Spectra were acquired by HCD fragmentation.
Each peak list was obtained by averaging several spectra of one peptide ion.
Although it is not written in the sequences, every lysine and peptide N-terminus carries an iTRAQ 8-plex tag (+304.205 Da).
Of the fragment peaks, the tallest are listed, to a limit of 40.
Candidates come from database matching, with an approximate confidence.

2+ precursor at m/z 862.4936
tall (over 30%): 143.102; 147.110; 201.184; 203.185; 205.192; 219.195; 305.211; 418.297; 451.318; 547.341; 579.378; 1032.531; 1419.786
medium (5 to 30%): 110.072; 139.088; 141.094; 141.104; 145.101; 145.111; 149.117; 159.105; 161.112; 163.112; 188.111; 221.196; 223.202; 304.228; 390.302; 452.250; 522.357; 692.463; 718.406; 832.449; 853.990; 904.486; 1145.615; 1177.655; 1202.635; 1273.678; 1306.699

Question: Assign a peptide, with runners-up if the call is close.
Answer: LEGNNAELGAK
Match probability: 0.99

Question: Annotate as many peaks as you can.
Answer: y1 at 451.318, y2 at 522.357, y3 at 579.378, y4 at 692.463, y9 at 1177.655, y10 at 1306.699, b1 at 418.297, b2 at 547.341, b4 at 718.406, b5 at 832.449, b7 at 1032.531, b8 at 1145.615, b9 at 1202.635, b10 at 1273.678, a1 at 390.302, parent-NH3++ at 853.990, tag ion at 305.211

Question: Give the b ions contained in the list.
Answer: b1, b2, b4, b5, b7, b8, b9 and b10.

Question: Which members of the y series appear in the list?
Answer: y1, y2, y3, y4, y9 and y10.

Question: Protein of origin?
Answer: Succinate--CoA ligase [ADP-forming] subunit beta (sucC, P0A836), residues 349 to 359.

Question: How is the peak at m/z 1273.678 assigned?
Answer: m/z 1273.678 = b10; the first 10 residues (LEGNNAELGA), charge 1+.